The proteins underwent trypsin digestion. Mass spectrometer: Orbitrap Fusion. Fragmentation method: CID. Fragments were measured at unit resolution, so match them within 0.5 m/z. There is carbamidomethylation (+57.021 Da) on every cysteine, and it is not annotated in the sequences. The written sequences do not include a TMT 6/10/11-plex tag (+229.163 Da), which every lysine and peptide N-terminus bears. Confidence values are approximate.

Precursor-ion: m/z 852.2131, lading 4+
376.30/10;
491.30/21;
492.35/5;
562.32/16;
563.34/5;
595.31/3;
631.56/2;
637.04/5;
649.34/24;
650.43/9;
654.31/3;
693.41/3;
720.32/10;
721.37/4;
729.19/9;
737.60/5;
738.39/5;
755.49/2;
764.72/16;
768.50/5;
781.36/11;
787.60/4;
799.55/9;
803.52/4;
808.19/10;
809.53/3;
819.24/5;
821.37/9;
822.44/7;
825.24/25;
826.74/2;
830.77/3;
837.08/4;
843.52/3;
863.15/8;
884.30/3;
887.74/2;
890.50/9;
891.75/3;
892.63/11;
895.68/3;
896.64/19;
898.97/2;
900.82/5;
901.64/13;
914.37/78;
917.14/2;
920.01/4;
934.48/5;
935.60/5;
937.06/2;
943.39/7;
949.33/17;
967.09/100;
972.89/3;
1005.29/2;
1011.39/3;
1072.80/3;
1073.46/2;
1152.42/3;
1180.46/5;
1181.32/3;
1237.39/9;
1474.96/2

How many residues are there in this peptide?
Its length is 30 residues.

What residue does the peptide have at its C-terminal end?
Lysine (K).

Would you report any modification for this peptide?
No.

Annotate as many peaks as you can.
376.30	y1
491.30	y2
562.32	y3
649.34	y4
720.32	y5
821.37	y6
934.48	y7
1474.96	y13
896.64	y15²⁺
781.36	b6
637.04	b11²⁺
729.19	b13²⁺
764.72	b14²⁺
808.19	b15²⁺
1072.80	b19²⁺
595.31	b4-H2O
890.50	a7
492.35	y2 isotope
563.34	y3 isotope
650.43	y4 isotope
721.37	y5 isotope

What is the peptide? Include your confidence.
AALQPAHTGPVLAASWMPDGTGILTASADK
Probability correct: 99%

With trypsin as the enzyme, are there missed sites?
Count: 0.

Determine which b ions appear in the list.
b6, b11, b13, b14, b15 and b19.

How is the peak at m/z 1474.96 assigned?
m/z 1474.96 is assigned as y13, that is, the last 13 residues (PDGTGILTASADK), charge 1+.

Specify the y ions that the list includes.
y1, y2, y3, y4, y5, y6, y7, y13 and y15.